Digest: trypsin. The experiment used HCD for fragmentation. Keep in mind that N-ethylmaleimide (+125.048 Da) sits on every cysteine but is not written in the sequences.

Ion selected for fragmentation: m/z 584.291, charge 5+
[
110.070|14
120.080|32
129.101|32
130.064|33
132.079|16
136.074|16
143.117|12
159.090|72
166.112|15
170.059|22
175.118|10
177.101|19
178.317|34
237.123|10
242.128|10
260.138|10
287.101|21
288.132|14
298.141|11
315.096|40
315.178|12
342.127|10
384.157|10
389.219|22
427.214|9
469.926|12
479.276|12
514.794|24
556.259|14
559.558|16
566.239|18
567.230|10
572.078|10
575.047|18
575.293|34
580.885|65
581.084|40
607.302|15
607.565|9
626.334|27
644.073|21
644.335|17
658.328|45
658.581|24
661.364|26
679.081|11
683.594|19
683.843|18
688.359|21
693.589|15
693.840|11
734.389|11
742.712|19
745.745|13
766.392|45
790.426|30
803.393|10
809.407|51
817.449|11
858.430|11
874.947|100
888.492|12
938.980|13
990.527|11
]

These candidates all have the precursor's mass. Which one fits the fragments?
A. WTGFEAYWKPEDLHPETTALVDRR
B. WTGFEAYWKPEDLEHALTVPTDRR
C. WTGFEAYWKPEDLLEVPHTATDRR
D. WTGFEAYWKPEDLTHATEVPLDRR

The answer is B.

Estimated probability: 0.99
Identified fragments: 175.12 is y1, 166.11 is y2^2, 479.28 is y8^2, 514.79 is y9^2, 389.22 is y10^3, 469.93 is y12^3, 874.95 is y15^2, 626.33 is y16^3, 688.36 is y17^3, 742.71 is y18^3, 766.39 is y19^3, 809.41 is y20^3, 858.43 is y21^3, 288.13 is b2, 260.14 is a2, 580.89 is precursor-NH3^5, 315.18 is internal WK, 342.13 is internal PED, 575.29 is internal YWKP, 110.07 is imm(H), 120.08 is imm(F), 136.07 is imm(Y), 159.09 is imm(W), 581.08 is precursor-NH3^5 13C